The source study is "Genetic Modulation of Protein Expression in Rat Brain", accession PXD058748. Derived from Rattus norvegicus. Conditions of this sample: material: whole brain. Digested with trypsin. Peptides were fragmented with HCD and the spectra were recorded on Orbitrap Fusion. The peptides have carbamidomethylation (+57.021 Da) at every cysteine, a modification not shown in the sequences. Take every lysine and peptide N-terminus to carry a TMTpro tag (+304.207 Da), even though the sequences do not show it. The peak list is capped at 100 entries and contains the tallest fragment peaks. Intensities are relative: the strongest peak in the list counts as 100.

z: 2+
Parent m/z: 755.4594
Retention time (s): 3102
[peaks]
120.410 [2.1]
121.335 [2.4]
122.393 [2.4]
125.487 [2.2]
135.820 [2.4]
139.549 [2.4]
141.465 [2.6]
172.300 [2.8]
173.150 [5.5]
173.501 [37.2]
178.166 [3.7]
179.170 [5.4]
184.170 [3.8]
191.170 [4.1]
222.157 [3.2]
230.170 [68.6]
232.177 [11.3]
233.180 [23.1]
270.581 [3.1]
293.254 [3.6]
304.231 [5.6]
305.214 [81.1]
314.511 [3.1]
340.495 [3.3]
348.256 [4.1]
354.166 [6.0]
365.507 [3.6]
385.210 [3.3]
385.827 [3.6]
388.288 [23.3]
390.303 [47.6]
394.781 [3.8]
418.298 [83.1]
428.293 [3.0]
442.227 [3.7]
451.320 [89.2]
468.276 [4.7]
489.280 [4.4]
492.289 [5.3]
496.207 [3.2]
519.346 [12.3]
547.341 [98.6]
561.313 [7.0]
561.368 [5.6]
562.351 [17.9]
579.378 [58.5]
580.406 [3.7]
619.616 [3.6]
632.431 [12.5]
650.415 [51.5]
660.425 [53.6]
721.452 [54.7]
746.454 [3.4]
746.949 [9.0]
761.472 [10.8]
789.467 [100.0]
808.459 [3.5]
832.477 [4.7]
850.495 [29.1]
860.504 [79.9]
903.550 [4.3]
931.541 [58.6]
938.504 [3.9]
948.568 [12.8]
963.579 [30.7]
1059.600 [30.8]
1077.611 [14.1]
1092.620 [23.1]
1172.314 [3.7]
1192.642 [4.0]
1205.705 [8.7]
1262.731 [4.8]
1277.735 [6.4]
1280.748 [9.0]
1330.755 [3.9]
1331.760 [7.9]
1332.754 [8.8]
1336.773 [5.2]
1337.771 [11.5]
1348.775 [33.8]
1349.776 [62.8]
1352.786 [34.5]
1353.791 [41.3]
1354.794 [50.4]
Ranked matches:
- LELEAAQK (confidence 99%)
PTMs: only the fixed ones
Molecular formula: C55[13C]14H118N12[15N]4O20
Monoisotopic mass: 1508.9059 Da
Precursor mass error: -1.1 ppm
Cleavages seen: 7 of 7
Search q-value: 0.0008
Source protein: Importin subunit beta-1 (Kpnb1, P52296)
Location: 16-23
Protein's organism: Rattus norvegicus
Neutral mass: 1508.904 Da
Stretches of unproven order: none
Assigned peaks: 451.320 (y1), 579.378 (y2), 650.415 (y3), 721.452 (y4), 850.495 (y5), 963.579 (y6), 1092.620 (y7), 418.298 (b1), 547.341 (b2), 660.425 (b3), 789.467 (b4), 860.504 (b5), 931.541 (b6), 1059.600 (b7), 561.368 (y2-H2O), 562.351 (y2-NH3), 832.477 (y5-H2O), 390.303 (a1), 519.346 (a2), 632.431 (a3), 761.472 (a4), 903.550 (a6), 746.454 (precursor-H2O++), 746.949 (precursor-NH3++), 385.210 (internal LEAA), 305.214 (whole tag)